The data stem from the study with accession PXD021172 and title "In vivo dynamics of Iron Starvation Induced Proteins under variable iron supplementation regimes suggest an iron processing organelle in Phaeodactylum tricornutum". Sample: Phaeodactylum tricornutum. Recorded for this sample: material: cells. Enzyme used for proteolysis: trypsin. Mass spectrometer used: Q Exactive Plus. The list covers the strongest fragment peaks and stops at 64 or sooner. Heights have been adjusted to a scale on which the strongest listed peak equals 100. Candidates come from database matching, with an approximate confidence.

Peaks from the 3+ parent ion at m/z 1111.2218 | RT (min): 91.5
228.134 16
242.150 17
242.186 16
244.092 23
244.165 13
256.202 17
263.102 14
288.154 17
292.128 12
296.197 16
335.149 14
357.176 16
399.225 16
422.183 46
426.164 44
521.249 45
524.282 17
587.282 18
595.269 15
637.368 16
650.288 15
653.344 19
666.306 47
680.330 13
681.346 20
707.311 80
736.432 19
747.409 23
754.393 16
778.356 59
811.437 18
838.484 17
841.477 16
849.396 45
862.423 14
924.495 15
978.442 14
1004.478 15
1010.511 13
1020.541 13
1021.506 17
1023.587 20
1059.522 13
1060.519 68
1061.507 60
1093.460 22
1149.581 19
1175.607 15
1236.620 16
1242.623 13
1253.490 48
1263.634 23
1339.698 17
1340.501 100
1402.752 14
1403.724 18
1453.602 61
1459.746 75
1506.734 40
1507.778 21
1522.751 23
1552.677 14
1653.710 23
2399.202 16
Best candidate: SVTPGQQILVADGSLVLTVLSC[Carbamidomethyl]DEAAGEVSC[Carbamidomethyl]R
How sure: almost certain, 99%
Next best: n/a
Modifications: carbamidomethylation on C22 and carbamidomethylation on C31; Molecular formula: C139H235N39O51S2; Calculated monoisotopic mass: 3330.6436 Da; Bonds covered: 17 of 31; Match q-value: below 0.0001; Protein: Pyruvate kinase (PK2, Q2TSW9); Neutral mass: 3330.644 Da
Identified fragments:
1340.501	y12
707.311	y6
1453.602	y13
778.356	y7
1253.490	y11
422.183	y3
521.249	y4
849.396	y8
1522.751	y29++
1653.710	y15
244.092	internal-ADG
1093.460	y10
1023.587	b10
811.437	b8
524.282	internal-PGQQI
288.154	b3
242.150	internal-QI
357.176	internal-AGEV
637.368	internal-PGQQIL
399.225	internal-LVAD
650.288	y5
978.442	y9
1552.677	y14
335.149	y2
680.330	b7-H2O